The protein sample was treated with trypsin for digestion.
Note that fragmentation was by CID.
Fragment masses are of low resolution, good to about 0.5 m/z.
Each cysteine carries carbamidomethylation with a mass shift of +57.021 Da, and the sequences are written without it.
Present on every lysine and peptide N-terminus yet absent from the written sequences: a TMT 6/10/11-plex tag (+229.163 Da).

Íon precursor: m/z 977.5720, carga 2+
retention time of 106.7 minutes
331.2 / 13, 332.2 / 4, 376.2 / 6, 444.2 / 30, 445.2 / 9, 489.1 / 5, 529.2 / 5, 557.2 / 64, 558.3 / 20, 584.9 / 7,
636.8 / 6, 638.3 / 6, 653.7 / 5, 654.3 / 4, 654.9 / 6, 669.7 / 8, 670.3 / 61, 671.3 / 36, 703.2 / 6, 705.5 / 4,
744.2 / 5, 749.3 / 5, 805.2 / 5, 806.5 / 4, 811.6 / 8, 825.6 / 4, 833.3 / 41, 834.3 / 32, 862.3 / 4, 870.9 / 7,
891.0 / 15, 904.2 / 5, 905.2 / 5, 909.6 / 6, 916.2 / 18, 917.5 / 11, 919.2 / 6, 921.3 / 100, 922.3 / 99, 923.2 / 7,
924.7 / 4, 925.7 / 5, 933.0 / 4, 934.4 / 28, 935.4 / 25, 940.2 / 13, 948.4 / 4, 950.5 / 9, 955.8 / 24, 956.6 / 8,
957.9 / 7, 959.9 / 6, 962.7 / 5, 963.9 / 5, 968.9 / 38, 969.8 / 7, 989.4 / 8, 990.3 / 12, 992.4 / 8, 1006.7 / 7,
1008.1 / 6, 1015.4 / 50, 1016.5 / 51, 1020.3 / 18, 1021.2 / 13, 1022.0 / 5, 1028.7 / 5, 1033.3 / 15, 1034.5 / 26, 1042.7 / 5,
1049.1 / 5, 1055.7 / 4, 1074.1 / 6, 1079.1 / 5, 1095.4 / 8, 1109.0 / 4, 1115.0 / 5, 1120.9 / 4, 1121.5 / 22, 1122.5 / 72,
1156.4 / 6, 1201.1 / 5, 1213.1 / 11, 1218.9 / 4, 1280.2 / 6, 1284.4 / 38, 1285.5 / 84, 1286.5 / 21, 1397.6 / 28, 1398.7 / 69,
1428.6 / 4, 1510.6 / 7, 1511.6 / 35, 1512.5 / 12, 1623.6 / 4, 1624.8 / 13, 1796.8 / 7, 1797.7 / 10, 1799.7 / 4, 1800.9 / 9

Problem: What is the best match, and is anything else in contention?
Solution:
1. TLLLYTVPAVQGFFR 0.99

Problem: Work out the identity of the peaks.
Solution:
y_8	921.3
b_3	557.2
b_4	670.3
b_7-H2O	1015.4
b_5	833.3
y_11	1284.4
b_2	444.2
b_6	934.4
y_12	1397.6
y_10	1121.5
b_3 isotope	558.3
y_9	1020.3
b_7	1033.3
y_9 isotope	1021.2
b_1	331.2
b_2 isotope	445.2
y_13	1510.6
a_3	529.2
b_11	1428.6
y_5	654.3

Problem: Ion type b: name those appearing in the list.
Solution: b1, b2, b3, b4, b5, b6, b7 and b11.